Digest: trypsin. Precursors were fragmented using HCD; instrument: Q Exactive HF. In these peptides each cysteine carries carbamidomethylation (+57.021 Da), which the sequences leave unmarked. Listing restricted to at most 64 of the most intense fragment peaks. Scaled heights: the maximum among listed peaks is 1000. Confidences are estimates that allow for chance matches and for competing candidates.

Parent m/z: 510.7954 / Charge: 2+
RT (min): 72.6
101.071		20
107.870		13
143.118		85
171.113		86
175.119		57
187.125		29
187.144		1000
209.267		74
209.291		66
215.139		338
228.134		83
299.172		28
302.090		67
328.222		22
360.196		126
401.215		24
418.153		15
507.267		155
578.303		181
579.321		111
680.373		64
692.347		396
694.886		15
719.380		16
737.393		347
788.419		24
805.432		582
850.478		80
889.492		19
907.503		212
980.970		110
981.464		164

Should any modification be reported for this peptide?
No, none.

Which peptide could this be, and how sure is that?
IGLGTYQIR (prob. 0.99)

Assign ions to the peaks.
175.119 is y1, 579.321 is y4, 680.373 is y5, 737.393 is y6, 850.478 is y7, 907.503 is y8, 171.113 is b2, 719.380 is y6-H2O, 360.196 is y6-H2O++, 889.492 is y8-H2O, 143.118 is a2, 228.134 is internal GLG, 101.071 is imm. Q
Another precursor seems to contribute: TILNAFANR (2+, m/z 510.28): 215.139 is b2, 328.222 is b3, 507.267 is y4, 578.303 is y5, 692.347 is y6, 805.432 is y7